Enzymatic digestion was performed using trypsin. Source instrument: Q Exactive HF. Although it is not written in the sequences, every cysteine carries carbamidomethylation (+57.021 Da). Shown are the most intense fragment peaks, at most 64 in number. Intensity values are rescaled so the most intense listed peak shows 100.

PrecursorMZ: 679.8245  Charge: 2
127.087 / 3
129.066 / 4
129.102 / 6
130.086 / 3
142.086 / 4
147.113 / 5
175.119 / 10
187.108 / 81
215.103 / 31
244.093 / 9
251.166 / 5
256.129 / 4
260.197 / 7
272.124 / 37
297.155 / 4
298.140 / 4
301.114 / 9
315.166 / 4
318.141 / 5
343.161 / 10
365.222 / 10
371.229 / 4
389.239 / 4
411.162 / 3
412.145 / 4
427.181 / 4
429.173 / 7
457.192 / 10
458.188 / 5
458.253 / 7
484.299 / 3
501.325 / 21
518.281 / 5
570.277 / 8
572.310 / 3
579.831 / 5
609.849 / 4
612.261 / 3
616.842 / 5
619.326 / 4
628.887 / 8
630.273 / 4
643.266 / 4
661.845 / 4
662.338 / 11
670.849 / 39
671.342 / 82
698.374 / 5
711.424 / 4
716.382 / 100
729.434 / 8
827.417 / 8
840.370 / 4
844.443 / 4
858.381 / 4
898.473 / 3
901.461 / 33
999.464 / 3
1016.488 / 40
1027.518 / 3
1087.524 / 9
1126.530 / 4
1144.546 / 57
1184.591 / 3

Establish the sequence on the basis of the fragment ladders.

Charge 2+ and m/z 679.8245 put the neutral mass of the precursor at 1357.634 Da.

y series, C-terminal residue first, counted from water plus a proton (19.018):
y1 147.113: +128.095 = K
y2 260.197: +113.084 = L/I
y3 389.239: +129.042 = E
y4 518.281: +129.042 = E
y5 619.326: +101.045 = T
y6 716.382: +97.056 = P
y7 844.443: +128.061 = Q
y8 901.461: +57.018 = G
y9 1016.488: +115.027 = D
y10 1087.524: +71.036 = A
y11 1144.546: +57.022 = G
The gap from the last y ion to the whole peptide (MH+) is 214.10, which corresponds to a gap that may be D + V (this step gives no order)

b series, N-terminal end first, starting from the mass of a proton (1.007):
b2 215.103: +214.096 = a gap that may be D + V (this step gives no order)
b3 272.124: +57.021 = G
b4 343.161: +71.037 = A
b5 458.188: +115.027 = D
b7 643.266: +185.078 = a gap that may be A + N, or G + Q (this step gives no order)

Result: (214.096 Da)GADGQPTEELK, incomplete where a mass is shown. L = Leu or Ile.

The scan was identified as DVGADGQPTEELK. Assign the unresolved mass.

214.096 = DV (calculated 214.095)
Whole peptide: calculated 1357.636 Da, measured 1357.634.

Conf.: 0.99
Fragment assignments: {"int(GA)": 129.066, "y1-H2O": 129.102, "y1-NH3": 130.086, "y1": 147.113, "a2": 187.108, "b2": 215.103, "int(GAD)": 244.093, "y2": 260.197, "b3": 272.124, "int(DGQ)": 301.114, "a4": 315.166, "b4": 343.161, "y3-H2O": 371.229, "y3": 389.239, "int(PTEE)": 457.192, "b5": 458.188, "y4": 518.281, "int(PTEEL)": 570.277, "y5": 619.326, "b7": 643.266, "y6-H2O": 698.374, "y6": 716.382, "y7-NH3": 827.417, "y7": 844.443, "y8": 901.461, "y9-NH3": 999.464, "y9": 1016.488, "y10": 1087.524, "y11-H2O": 1126.530, "y11": 1144.546}